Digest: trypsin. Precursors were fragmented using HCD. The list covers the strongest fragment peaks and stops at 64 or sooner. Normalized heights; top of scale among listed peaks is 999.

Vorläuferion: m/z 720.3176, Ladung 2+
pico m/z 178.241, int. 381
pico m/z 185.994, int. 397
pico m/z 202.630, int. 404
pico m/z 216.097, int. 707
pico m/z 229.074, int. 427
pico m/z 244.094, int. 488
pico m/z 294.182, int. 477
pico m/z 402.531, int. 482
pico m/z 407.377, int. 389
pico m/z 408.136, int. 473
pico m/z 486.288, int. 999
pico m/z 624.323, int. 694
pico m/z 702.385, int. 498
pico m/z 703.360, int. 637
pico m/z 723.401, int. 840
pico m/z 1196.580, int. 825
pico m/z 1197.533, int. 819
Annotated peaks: {"723.401": "y6", "216.097": "a2", "624.323": "y5", "244.094": "b2", "294.182": "y2"}
Peptide: NEDNDEVSDKFK, good, 90%
Calculated mass: 1438.6212 Da
Error: -0.4 ppm
Bonds covered: 4 of 11
Precursor neutral mass: 1438.621 Da
Residues the ladder does not order: N1-E2, D3-E6, S8-K10, F11-K12